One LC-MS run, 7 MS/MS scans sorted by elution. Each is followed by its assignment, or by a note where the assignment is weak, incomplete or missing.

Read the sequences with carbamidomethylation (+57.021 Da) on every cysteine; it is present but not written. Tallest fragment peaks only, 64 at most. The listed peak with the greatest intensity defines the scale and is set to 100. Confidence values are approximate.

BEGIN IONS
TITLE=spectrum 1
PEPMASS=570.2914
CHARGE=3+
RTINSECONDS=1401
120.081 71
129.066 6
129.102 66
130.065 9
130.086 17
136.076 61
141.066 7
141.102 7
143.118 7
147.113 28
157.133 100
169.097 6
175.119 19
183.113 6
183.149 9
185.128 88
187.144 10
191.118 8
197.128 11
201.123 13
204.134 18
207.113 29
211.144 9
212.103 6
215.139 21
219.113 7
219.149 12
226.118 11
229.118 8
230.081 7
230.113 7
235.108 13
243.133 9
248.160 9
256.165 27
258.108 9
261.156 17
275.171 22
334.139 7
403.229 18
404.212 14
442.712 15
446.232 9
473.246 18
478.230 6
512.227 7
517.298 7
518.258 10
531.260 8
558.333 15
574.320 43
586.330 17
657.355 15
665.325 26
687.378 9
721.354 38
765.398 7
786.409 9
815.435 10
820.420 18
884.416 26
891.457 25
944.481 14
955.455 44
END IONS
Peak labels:
m/z 120.081: immonium F
m/z 129.102: y1-H2O
m/z 130.086: y1-NH3
m/z 147.113: y1
m/z 258.108: int. DAA
m/z 261.156: y2
m/z 334.139: int. FDA
m/z 403.229: y4
m/z 473.246: b4
m/z 518.258: y5
m/z 558.333: a5
m/z 586.330: b5
m/z 665.325: y6
m/z 687.378: b6
m/z 815.435: b7
m/z 944.481: b8
Assignment: SRTQLTQEVFDAANK at M+1 [90%]
PTMs: none
Molecular formula: C72H118N22O26
Theoretical neutral mass: 1706.8588 Da
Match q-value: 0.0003
Order not shown by the fragments: S1-Q4

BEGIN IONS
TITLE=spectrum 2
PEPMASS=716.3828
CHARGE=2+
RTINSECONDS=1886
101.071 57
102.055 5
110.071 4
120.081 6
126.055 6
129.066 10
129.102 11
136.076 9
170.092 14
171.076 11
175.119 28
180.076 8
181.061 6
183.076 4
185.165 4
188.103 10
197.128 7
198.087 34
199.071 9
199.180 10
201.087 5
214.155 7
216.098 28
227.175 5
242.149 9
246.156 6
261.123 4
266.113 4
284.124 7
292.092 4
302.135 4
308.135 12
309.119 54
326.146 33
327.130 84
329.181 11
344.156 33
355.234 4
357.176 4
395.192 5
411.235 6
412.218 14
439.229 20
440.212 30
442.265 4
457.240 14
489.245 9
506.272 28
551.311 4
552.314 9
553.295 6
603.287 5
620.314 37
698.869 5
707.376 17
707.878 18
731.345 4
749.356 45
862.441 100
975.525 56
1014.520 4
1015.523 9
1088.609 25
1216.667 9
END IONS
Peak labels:
m/z 101.071: a1
m/z 102.055: immonium E
m/z 136.076: immonium Y
m/z 175.119: y1
m/z 188.103: a2
m/z 198.087: b2-H2O
m/z 199.071: b2-NH3
m/z 199.180: int. LI-CO
m/z 214.155: int. QL-CO
m/z 216.098: b2
m/z 227.175: int. LI
m/z 242.149: int. QL
m/z 246.156: y2
m/z 261.123: int. PY
m/z 326.146: b3-H2O
m/z 327.130: b3-NH3
m/z 329.181: int. SQL
m/z 344.156: b3
m/z 355.234: int. QLI
m/z 357.176: int. IEN
m/z 439.229: b4-H2O
m/z 440.212: b4-NH3
m/z 442.265: int. SQLI
m/z 457.240: b4
m/z 489.245: y4-NH3
m/z 506.272: y4
m/z 552.314: b5-H2O
m/z 553.295: b5-NH3
m/z 603.287: y5-NH3
m/z 620.314: y5
m/z 707.376: precursor-H2O++
m/z 707.878: precursor-H2O++ isotope
m/z 731.345: y6-H2O
m/z 749.356: y6
m/z 862.441: y7
m/z 975.525: y8
m/z 1088.609: y9
m/z 1216.667: y10
Assignment: QSQLIIENPYAR [99%]
PTMs: none
Molecular formula: C63H102N18O20
Theoretical neutral mass: 1430.7518 Da
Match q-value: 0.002
Cleavage: one end was not made by the enzyme
Order not shown by the fragments: Q1-S2, P9-Y10

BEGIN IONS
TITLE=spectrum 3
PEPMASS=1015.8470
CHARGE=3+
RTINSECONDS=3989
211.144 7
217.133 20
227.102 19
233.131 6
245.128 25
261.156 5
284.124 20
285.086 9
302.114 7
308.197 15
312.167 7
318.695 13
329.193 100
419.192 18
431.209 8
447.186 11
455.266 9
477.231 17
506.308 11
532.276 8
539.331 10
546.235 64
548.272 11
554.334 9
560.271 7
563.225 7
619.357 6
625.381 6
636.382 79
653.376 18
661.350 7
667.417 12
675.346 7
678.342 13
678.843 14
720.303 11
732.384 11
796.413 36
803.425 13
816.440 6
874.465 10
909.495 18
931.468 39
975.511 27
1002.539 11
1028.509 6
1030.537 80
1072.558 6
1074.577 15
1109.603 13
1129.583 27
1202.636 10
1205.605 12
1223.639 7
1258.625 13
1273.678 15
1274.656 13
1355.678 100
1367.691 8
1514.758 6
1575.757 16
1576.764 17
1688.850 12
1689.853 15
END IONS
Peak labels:
m/z 211.144: int. IP
m/z 217.133: int. PF-CO
m/z 227.102: int. PE
m/z 245.128: int. PF
m/z 284.124: int. PEG
m/z 302.114: int. WD
m/z 308.197: int. PPI
m/z 312.167: y3-NH3
m/z 318.695: y6++
m/z 329.193: y3
m/z 431.209: int. PFW
m/z 447.186: int. PEGY
m/z 506.308: b5
m/z 539.331: y5
m/z 546.235: int. PFWD
m/z 560.271: int. PEGYL
m/z 563.225: int. HFYD
m/z 619.357: y6-NH3
m/z 625.381: a6
m/z 636.382: y6
m/z 653.376: b6
m/z 678.342: y12++
m/z 678.843: y12++ isotope
m/z 720.303: int. PEGYLC
m/z 796.413: y7
m/z 816.440: b7
m/z 909.495: y8
m/z 931.468: b8
m/z 1002.539: a9
m/z 1030.537: b9
m/z 1072.558: y9
m/z 1129.583: y10
m/z 1258.625: y11
m/z 1274.656: b11
m/z 1355.678: y12
m/z 1575.757: b13
m/z 1576.764: b13 isotope
m/z 1688.850: b14
m/z 1689.853: b14 isotope
Assignment: ALLAHFYDVPFWDIPEGYLCPPIPGR at M+2 [99%]
PTMs: only the fixed ones
Molecular formula: C147H207N33O36S
Theoretical neutral mass: 3042.5102 Da
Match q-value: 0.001
Order not shown by the fragments: A1-H5, P10-F11, W12-D13, P22-I23, P24-R26

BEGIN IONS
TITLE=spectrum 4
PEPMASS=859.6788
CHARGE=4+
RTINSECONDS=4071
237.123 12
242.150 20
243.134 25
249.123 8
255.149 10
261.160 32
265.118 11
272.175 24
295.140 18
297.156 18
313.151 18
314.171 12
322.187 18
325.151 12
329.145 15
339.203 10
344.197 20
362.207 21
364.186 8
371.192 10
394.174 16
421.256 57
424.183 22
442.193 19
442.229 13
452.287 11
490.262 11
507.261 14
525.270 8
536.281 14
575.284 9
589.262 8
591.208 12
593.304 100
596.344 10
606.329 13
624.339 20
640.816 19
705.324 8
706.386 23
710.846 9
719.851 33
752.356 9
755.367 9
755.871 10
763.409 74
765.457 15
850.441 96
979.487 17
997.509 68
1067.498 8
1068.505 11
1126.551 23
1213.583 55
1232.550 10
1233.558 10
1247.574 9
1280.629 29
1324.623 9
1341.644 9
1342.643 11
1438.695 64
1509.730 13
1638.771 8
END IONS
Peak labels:
m/z 237.123: int. TY-CO
m/z 242.150: int. LGA
m/z 243.134: int. IE
m/z 249.123: int. FT
m/z 261.160: b2
m/z 265.118: int. TY
m/z 295.140: int. PQS-H2O
m/z 297.156: y5++
m/z 313.151: int. PQS
m/z 314.171: int. AIE
m/z 322.187: y2
m/z 344.197: b3-H2O
m/z 362.207: b3
m/z 364.186: int. TYV
m/z 371.192: int. GAIE
m/z 421.256: y3
m/z 442.193: int. PQSE
m/z 452.287: int. PILGA
m/z 507.261: b4-H2O
m/z 525.270: b4
m/z 536.281: y4
m/z 589.262: int. PQSEF
m/z 593.304: y5
m/z 596.344: a5
m/z 606.329: b5-H2O
m/z 624.339: b5
m/z 706.386: y6
m/z 710.846: y13-H2O++
m/z 719.851: y13++
m/z 755.367: y14++
m/z 755.871: y14++ isotope
m/z 763.409: y7
m/z 850.441: y8
m/z 997.509: y9
m/z 1067.498: b10-H2O
m/z 1068.505: b10-H2O isotope
m/z 1126.551: y10
m/z 1213.583: y11
m/z 1232.550: b11
m/z 1233.558: b11 isotope
m/z 1324.623: y12-NH3
m/z 1341.644: y12
m/z 1342.643: y12 isotope
m/z 1438.695: y13
m/z 1509.730: y14
m/z 1638.771: y15
Assignment: LFTYVSETGSM(ox)PILGAIEAPQSEFSGLGDVFR at M+1 [99%]
PTMs: oxidation on M11
Molecular formula: C155H236N36O50S
Theoretical neutral mass: 3433.6752 Da
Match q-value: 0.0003
Order not shown by the fragments: L1-F2, S6-M11, P12-I17, F31-R32

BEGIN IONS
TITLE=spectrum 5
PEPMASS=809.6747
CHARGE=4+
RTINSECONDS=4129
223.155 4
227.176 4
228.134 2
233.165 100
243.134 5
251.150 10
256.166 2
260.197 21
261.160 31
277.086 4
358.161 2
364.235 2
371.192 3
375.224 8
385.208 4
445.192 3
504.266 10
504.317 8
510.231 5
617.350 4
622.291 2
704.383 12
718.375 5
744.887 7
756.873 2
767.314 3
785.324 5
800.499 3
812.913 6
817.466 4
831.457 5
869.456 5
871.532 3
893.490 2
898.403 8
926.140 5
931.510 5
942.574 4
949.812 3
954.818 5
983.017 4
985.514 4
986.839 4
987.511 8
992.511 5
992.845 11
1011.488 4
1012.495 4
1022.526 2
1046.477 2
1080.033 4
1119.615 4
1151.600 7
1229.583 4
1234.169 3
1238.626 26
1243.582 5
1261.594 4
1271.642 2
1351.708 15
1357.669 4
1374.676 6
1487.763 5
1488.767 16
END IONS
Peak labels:
m/z 223.155: int. LH-CO
m/z 227.176: int. IL
m/z 228.134: int. NL
m/z 233.165: a2
m/z 243.134: int. IE
m/z 251.150: int. LH
m/z 260.197: y2
m/z 261.160: b2
m/z 358.161: int. IED
m/z 364.235: int. LLH
m/z 375.224: y3
m/z 445.192: int. SIED
m/z 504.266: y4
m/z 617.350: y5
m/z 704.383: y6
m/z 744.887: y13++
m/z 817.466: y7
m/z 931.510: y8
m/z 954.818: y26+++
m/z 983.017: y17++
m/z 992.511: y27+++
m/z 992.845: y27+++ isotope
m/z 1151.600: y10
m/z 1238.626: y11
m/z 1271.642: b12
m/z 1351.708: y12
m/z 1488.767: y13
Assignment: FILSN(deam)GHGSMLIYSLLHLSGYNLSIEDLK [80%]

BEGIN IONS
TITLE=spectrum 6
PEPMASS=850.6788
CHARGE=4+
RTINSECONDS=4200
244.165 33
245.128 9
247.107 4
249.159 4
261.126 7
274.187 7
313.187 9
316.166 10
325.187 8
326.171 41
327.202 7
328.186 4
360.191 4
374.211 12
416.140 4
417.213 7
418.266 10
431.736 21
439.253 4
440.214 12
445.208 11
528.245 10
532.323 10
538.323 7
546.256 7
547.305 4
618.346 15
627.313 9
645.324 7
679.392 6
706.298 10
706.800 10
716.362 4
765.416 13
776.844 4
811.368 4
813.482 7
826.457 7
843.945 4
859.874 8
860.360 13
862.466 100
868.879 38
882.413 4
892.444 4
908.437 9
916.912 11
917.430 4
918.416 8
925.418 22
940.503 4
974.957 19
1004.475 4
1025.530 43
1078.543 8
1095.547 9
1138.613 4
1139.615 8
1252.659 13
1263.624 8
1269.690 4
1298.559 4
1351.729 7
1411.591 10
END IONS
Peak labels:
m/z 245.128: int. PF
m/z 261.126: int. IM(ox)
m/z 313.187: int. VVN
m/z 316.166: int. PFA
m/z 325.187: int. INP
m/z 326.171: int. PID
m/z 327.202: int. VNL
m/z 328.186: int. DIV
m/z 416.140: b4
m/z 418.266: y4
m/z 431.736: y8++
m/z 439.253: int. PIDI
m/z 440.214: int. NPID
m/z 445.208: int. PFAE
m/z 538.323: int. PIDIV
m/z 546.256: int. PFAET
m/z 547.305: y5
m/z 618.346: y6
m/z 645.324: int. PFAETV
m/z 706.298: b13++
m/z 706.800: b13++ isotope
m/z 765.416: y7
m/z 811.368: b15++
m/z 859.874: b16-H2O++
m/z 860.360: b16-NH3++
m/z 862.466: y8
m/z 868.879: b16++
m/z 916.912: b17-NH3++
m/z 925.418: b17++
m/z 974.957: b18++
m/z 1025.530: y9
m/z 1138.613: y10
m/z 1139.615: y10 isotope
m/z 1252.659: y11
m/z 1351.729: y12
m/z 1411.591: b13
Assignment: GQDDGIM(ox)EQHGINPIDIVVVNLYPFAETVAK at M+1 [98%]
PTMs: oxidation on M7
Molecular formula: C151H236N38O49S
Theoretical neutral mass: 3397.6864 Da
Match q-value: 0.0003
Order not shown by the fragments: G1-D4, G5-N13, P14-I15, T28-K31

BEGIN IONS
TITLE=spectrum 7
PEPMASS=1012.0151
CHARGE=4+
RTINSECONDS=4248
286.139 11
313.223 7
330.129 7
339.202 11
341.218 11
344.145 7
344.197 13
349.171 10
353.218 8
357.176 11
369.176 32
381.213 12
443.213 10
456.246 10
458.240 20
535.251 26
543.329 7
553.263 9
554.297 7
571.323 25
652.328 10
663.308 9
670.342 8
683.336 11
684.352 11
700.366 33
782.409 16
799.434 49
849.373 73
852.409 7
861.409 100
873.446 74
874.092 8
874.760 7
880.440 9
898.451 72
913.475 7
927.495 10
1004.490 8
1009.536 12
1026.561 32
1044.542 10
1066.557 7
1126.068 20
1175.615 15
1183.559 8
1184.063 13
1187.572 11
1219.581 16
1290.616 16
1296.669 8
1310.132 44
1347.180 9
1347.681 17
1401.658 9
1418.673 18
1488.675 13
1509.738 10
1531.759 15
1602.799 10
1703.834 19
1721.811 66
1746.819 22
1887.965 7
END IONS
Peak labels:
m/z 286.139: int. PTS
m/z 339.202: int. PLQ
m/z 344.197: int. PVF
m/z 349.171: y3
m/z 357.176: int. NLE
m/z 369.176: int. PGVD
m/z 456.246: int. NLEV
m/z 458.240: int. PVFN
m/z 535.251: y4
m/z 543.329: a5
m/z 554.297: b5-NH3
m/z 571.323: b5
m/z 663.308: y5
m/z 700.366: int. PVFNLE
m/z 852.409: y14-H2O++
m/z 861.409: y14++
m/z 873.446: y7
m/z 927.495: b8
m/z 1009.536: b9-NH3
m/z 1026.561: b9
m/z 1183.559: y20++
m/z 1184.063: y20++ isotope
m/z 1310.132: y23++
m/z 1721.811: y14
Assignment: NIPVFNLEVPTSLPGVDTSILDPRDTYTDPLQWDSK at M+2 [90%]
PTMs: none
Molecular formula: C182H280N44O60
Theoretical neutral mass: 4042.0211 Da
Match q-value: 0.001
Order not shown by the fragments: N1-F5, N6-E8, P10-L13, P14-V16, D17-D22, P23-D29, P30-L31, D34-K36

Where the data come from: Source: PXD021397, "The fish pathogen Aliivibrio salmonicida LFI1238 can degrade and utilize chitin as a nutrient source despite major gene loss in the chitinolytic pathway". The biological material was derived from Aliivibrio salmonicida LFI1238. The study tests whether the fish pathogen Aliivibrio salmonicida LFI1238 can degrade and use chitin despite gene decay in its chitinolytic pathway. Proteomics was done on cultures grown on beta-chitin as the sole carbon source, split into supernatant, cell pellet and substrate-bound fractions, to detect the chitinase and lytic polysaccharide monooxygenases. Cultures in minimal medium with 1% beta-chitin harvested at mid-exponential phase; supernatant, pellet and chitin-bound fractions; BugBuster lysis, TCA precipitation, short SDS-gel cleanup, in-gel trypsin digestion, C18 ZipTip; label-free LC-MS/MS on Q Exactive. Conditions of this sample: strain: LFI1238; medium: minimal medium with 1% beta-chitin as sole carbon source; time: mid-exponential phase. Digestion of the proteins employed trypsin. How were the spectra acquired? On Q Exactive, using HCD.